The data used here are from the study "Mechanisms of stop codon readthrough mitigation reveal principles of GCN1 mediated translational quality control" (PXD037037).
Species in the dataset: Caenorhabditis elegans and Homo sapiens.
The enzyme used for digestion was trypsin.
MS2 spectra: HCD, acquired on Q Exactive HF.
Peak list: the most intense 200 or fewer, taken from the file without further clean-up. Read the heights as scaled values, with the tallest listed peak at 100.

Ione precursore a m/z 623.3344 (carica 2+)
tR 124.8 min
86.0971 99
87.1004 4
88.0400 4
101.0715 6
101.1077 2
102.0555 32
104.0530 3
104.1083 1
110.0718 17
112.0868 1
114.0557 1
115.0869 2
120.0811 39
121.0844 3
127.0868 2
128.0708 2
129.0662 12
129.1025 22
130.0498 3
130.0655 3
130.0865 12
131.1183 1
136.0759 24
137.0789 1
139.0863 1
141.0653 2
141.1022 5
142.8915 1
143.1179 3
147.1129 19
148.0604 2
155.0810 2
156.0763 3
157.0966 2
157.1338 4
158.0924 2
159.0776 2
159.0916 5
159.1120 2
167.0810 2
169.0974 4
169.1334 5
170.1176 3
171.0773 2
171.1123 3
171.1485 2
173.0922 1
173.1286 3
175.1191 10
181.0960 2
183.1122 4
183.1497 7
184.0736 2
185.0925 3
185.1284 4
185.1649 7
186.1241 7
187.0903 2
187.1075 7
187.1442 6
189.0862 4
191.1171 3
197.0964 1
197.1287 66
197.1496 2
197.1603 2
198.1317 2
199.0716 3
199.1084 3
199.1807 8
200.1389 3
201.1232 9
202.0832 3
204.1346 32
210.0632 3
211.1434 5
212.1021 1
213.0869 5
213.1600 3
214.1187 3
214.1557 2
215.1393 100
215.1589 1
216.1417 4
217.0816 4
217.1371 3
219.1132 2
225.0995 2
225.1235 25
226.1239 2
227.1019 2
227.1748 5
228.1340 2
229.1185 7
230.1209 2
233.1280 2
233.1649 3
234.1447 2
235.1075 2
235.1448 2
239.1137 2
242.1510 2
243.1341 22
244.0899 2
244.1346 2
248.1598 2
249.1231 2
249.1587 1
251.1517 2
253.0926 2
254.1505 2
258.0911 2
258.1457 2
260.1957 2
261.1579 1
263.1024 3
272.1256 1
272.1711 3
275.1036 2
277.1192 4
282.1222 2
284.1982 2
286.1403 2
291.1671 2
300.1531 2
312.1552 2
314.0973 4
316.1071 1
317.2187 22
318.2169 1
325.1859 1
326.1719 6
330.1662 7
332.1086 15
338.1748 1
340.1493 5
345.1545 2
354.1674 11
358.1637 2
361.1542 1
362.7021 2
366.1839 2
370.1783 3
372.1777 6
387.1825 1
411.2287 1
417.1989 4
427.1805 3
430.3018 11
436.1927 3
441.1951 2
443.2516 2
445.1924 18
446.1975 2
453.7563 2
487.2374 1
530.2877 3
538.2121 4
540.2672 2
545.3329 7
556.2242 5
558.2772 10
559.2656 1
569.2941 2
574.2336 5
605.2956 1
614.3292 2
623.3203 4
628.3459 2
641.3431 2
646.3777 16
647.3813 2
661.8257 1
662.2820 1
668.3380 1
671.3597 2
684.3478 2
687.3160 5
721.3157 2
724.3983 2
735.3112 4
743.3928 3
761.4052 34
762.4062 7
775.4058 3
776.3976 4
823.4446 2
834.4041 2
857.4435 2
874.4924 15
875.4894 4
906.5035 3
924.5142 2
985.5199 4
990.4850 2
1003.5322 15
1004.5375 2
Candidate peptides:
1) EIEIDTDLLGK, secure
Modifications: none | Precursor mass error: +3.4 ppm | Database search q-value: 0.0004 | Residues the ladder does not order: E1-I2
Peak identities: Imm-L/I (86.0971), Imm-L/I M+1 (87.1004), Imm-D (88.0400), Imm-K (101.1077), a1+ (102.0555), y1-H2O+ (129.1025), y1-NH3+ (130.0865), int(LG-CO) (143.1179), y1+ (147.1129), int(LG) (171.1123), y2-H2O+ (186.1241), y2-NH3+ (187.1075), int(DT-CO) (189.0862), int(DT-H2O) (199.0716), int(LL-CO) (199.1807), int(ID-CO) (201.1232), y2+ (204.1346), a2+ (215.1393), a2+ M+1 (216.1417), int(DT) (217.0816), b2-H2O+ (225.1235), int(LL) (227.1748), int(ID) (229.1185), int(ID) M+1 (230.1209), b2+ (243.1341), b2+ M+1 (244.1346), int(LLG) (284.1982), int(IDT-H2O) (312.1552), int(DTD-H2O) (314.0973), y3+ (317.2187), int(IDT) (330.1662), int(DTD) (332.1086), int(EID-H2O) (340.1493), b3-H2O+ (354.1674), int(EID) (358.1637), b3+ (372.1777), y4+ (430.3018), int(TDLL) (443.2516), int(IDTD) (445.1924), int(IDTD) M+1 (446.1975), y5+ (545.3329), parent-H2O++ (614.3292), y6+ (646.3777), y6+ M+1 (647.3813), y7-H2O+ (743.3928), y7+ (761.4052), y7+ M+1 (762.4062), y8+ (874.4924), y8+ M+1 (875.4894), y9-H2O+ (985.5199), y9+ (1003.5322), y9+ M+1 (1004.5375)